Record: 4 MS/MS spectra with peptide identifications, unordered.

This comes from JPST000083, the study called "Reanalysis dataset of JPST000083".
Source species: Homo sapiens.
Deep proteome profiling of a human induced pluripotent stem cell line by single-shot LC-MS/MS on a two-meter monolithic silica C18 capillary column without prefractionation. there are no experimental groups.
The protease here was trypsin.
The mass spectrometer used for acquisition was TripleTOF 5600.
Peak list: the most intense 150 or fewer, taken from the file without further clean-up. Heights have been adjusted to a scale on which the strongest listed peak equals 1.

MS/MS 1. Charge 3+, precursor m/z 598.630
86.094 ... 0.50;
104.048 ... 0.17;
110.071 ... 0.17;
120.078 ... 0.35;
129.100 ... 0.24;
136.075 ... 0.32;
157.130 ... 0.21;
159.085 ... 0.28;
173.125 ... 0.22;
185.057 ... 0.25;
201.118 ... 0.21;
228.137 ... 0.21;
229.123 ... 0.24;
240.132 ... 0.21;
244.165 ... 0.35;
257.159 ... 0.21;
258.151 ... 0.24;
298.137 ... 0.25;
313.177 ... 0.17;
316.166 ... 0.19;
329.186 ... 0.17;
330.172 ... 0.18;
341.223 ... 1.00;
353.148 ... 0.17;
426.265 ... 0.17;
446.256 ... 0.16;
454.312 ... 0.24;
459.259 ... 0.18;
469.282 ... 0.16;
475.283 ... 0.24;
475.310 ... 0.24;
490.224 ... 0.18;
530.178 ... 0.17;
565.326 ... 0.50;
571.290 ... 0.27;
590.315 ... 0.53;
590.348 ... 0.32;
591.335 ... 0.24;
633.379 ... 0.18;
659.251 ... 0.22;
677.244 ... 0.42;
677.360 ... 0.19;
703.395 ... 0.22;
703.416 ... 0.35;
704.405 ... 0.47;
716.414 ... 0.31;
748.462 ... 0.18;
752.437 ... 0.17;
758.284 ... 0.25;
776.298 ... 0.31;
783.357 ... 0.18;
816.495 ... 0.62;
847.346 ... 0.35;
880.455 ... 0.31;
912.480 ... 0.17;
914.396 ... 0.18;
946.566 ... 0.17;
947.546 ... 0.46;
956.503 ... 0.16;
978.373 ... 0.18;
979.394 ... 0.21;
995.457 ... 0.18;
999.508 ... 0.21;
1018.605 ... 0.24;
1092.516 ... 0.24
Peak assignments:
| m/z | ion |
|---|---|
| 816.495 | y7+ |
| 590.315 | y5+ |
| 86.094 | imm(L/I) |
| 847.346 | b8+ |
| 776.298 | b7+ |
| 758.284 | b7-H2O+ |
| 475.283 | y4+ |
| 703.395 | y6+ |
| 257.159 | y2-H2O+ |
| 978.373 | b9+ |
| 530.178 | b5-H2O+ |
Candidates:
1) TDSDEEVAMLLDTVQK (high, 90%)
Modified residues: none
Calculated monoisotopic mass: 1792.8401 Da
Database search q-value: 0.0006

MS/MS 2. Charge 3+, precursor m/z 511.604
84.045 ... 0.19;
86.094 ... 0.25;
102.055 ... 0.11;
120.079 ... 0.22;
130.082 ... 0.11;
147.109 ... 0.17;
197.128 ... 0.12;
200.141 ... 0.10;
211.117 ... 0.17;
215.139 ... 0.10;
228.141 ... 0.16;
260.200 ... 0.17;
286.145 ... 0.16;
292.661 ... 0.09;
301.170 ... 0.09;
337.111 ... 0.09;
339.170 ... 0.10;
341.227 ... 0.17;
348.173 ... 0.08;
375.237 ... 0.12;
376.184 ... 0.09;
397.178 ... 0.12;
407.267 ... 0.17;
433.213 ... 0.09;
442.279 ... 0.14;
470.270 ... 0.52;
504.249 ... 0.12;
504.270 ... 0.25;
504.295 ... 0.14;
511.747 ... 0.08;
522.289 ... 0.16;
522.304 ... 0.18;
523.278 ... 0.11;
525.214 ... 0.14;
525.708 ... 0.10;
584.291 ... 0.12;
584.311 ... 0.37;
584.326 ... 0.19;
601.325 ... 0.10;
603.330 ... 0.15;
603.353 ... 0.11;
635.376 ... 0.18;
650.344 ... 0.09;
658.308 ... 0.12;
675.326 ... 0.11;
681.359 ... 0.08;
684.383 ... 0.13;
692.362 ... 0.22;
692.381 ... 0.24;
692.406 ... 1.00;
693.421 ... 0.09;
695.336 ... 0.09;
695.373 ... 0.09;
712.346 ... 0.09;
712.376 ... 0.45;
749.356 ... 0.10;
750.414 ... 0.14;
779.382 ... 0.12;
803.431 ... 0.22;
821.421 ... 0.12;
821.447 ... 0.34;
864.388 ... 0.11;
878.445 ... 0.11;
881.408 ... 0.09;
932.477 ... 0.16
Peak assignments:
| m/z | ion |
|---|---|
| 692.406 | y6+ |
| 470.270 | b4+ |
| 712.376 | b6+ |
| 584.311 | b5+ |
| 821.447 | y7+ |
| 86.094 | imm(L/I) |
| 803.431 | y7-H2O+ |
| 120.079 | imm(F) |
| 84.045 | imm(E-H2O) |
| 635.376 | y5+ |
| 407.267 | y3+ |
| 260.200 | y2+ |
| 341.227 | b3+ |
| 211.117 | b2-NH3+ |
| 522.289 | y4+ |
| 228.141 | b2+ |
| 932.477 | y8-NH3+ |
| 442.279 | a4+ |
| 102.055 | imm(E) |
| 523.278 | y9-H2O++ |
| 376.184 | internal IDF |
| 292.661 | b5++ |
| 881.408 | b8-NH3+ |
| 695.336 | b6-NH3+ |
| 348.173 | b6-NH3++ |
Candidates:
1) ARLENQEGIDFIK (very high, 99%)
Modified residues: none
Calculated monoisotopic mass: 1531.7995 Da
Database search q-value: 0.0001

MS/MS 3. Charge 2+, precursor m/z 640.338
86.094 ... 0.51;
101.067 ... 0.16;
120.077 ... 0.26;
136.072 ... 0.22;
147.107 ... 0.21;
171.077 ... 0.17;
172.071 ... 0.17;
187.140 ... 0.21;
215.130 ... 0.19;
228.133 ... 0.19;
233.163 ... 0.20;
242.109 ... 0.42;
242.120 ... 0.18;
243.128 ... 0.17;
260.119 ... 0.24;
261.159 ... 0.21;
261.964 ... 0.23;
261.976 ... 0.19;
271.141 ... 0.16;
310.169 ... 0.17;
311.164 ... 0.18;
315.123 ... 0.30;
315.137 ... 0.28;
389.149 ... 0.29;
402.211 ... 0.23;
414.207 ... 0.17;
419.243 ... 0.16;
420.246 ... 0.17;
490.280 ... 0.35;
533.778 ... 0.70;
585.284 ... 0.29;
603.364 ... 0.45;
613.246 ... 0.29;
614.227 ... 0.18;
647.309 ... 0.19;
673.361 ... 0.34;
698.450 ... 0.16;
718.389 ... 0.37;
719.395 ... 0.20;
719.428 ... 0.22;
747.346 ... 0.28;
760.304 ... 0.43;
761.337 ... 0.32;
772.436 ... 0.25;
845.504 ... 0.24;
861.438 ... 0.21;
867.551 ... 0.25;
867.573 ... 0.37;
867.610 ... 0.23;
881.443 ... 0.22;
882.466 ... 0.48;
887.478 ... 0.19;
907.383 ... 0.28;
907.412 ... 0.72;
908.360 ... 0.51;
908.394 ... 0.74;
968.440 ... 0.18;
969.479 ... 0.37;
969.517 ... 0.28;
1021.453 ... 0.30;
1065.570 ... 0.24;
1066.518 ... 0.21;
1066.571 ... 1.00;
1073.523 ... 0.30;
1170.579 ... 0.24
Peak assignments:
| m/z | ion |
|---|---|
| 603.364 | y5+ |
| 718.389 | y6+ |
| 490.280 | y4+ |
| 402.211 | y3-NH3+ |
| 861.438 | b8+ |
| 719.395 | y6+ M+1 |
| 419.243 | y3+ |
Candidates:
1) LTPSYDLAPFR (high, 90%)
Modified residues: none
Calculated monoisotopic mass: 1278.6608 Da
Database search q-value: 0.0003

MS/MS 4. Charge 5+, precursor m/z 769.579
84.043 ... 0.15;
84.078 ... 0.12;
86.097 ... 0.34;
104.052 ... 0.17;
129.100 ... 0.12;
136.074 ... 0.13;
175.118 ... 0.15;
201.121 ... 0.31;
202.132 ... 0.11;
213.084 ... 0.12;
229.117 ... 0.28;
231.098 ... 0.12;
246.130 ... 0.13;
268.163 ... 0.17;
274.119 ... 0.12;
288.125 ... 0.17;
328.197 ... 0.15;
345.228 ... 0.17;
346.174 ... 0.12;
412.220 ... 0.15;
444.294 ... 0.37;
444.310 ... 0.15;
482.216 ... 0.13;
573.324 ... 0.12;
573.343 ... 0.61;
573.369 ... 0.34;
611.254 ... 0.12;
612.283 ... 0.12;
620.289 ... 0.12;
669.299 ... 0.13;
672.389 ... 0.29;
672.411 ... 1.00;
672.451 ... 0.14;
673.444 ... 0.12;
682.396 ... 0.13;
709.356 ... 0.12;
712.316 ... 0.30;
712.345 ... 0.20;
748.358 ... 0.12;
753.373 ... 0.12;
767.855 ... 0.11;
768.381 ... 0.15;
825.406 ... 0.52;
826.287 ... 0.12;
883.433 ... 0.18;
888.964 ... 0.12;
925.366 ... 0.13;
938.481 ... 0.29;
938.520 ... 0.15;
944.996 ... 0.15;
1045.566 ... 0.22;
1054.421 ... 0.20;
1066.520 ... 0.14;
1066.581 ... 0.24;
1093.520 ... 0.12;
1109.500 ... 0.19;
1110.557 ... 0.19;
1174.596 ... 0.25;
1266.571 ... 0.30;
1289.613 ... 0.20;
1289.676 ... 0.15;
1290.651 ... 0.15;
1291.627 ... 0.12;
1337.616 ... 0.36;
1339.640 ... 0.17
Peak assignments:
| m/z | ion |
|---|---|
| 672.411 | y6+ |
| 573.343 | y5+ |
| 444.294 | y4+ |
| 1337.616 | b12+ |
| 86.097 | imm(L/I) |
| 201.121 | a2+ |
| 1266.571 | b11+ |
| 229.117 | b2+ |
| 1174.596 | y10+ |
| 1045.566 | y9+ |
| 1054.421 | b9+ |
| 1289.613 | y11+ |
| 345.228 | y3+ |
| 104.052 | imm(M) |
| 328.197 | y3-NH3+ |
| 944.996 | y17++ |
| 175.118 | y1+ |
| 669.299 | b12++ |
| 709.356 | y12++ |
Candidates:
1) VEEEDDAEHVLALTMLC(+57.02)LTEGAKDEC(+57.02)NVVEVVAR (high, 90%)
Modified residues: carbamidomethylation on C17 and carbamidomethylation on C26
Calculated monoisotopic mass: 3842.8013 Da
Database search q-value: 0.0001